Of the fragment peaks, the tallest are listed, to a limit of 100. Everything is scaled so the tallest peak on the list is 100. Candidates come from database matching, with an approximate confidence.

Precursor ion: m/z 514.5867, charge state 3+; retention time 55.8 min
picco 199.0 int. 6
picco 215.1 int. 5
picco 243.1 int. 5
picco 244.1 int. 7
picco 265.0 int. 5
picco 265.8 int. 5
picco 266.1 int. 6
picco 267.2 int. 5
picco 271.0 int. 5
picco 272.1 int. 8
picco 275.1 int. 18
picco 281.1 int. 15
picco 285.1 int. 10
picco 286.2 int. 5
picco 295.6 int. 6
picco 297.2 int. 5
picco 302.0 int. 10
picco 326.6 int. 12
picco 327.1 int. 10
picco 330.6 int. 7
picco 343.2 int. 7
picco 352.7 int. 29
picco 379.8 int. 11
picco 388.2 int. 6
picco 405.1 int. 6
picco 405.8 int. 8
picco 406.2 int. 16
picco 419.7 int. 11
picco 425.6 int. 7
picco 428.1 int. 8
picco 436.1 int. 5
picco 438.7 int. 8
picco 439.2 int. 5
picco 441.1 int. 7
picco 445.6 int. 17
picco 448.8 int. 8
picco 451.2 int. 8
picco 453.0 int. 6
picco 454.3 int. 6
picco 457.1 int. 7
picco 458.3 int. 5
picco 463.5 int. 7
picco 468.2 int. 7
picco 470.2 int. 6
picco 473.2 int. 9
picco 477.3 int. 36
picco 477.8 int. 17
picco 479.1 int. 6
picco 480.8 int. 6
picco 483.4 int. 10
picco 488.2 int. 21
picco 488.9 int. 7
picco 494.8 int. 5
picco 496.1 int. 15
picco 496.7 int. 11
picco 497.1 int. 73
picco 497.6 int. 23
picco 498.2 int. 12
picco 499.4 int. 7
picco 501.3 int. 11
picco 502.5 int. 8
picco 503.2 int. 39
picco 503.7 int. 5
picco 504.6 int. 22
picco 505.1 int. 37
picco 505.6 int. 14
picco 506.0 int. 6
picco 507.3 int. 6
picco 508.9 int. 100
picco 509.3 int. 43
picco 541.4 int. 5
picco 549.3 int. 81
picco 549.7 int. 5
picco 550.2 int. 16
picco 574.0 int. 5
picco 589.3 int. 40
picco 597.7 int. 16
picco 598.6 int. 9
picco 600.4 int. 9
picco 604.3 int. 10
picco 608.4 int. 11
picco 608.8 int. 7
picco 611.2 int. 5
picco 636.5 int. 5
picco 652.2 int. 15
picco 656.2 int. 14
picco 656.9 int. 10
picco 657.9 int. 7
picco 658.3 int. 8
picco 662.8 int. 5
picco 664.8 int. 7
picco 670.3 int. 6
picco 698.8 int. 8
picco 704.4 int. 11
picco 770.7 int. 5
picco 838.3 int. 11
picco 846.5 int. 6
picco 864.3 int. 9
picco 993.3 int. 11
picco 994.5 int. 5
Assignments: 508.9 -> prec-H2O 3+; 549.3 -> y5; 497.1 -> b8 2+; 589.3 -> b5; 477.3 -> y8 2+; 352.7 -> b6 2+; 488.2 -> b8-H2O 2+; 445.6 -> b7 2+; 652.2 -> y6; 326.6 -> y6 2+; 419.7 -> y7 2+; 704.4 -> b6; 993.3 -> b8; 838.3 -> y7; 473.2 -> b4-NH3; 600.4 -> y10 2+; 698.8 -> b12 2+; 343.2 -> b3; 994.5 -> b8 isotope; 215.1 -> b2
Peptide: TIQFVDWCPTGFK [confident, 99%]
Elemental formula: C73H104N16O19S | Precursor error: -0.1 ppm | Matched intensity: 40% | Bonds covered: 7 of 12 | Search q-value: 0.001

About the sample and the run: Sample organism: Mus musculus. The sample: material: retina. Proteins were subjected to digestion with trypsin. Fragmentation by CID; spectra measured on Orbitrap Eclipse. Fragment tolerance: 0.5 m/z.